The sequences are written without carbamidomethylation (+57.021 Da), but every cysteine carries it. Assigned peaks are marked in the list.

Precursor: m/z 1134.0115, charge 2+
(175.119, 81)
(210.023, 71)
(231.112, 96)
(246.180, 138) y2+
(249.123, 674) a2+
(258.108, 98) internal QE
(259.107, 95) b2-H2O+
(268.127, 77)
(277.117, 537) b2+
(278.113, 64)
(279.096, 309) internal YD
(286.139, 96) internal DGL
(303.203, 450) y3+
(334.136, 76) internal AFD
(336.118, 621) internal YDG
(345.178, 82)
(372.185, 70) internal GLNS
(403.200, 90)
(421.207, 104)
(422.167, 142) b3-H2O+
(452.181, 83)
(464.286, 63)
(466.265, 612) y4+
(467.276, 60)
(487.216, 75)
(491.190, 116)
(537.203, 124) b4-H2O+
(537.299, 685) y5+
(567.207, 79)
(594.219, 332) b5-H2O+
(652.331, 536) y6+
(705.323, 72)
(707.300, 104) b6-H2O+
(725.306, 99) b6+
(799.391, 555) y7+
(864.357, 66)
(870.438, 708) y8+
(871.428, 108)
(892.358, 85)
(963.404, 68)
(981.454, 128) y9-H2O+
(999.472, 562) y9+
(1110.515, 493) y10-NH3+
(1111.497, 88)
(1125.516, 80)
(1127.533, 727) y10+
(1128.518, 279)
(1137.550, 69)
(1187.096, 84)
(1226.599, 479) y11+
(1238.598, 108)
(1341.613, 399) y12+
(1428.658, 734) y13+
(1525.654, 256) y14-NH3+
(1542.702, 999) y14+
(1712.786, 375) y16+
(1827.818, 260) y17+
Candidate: EFYDGLNSDVQEAFDAYGVK
How sure: very high, 99%
Modified residues: none
Calculated monoisotopic mass: 2266.0066 Da
Precursor error: +0.8 ppm
Cleavages seen: 16 of 19
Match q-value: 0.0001
Observed mass: 2266.008 Da

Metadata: Recorded for this sample: organism: human gut metagenome; material: feces; clinical group: healthy; extract: protein fraction from sequential DNA/RNA/protein extraction, in-gel tryptic digest. Digest: trypsin. The data come from Q Exactive HF.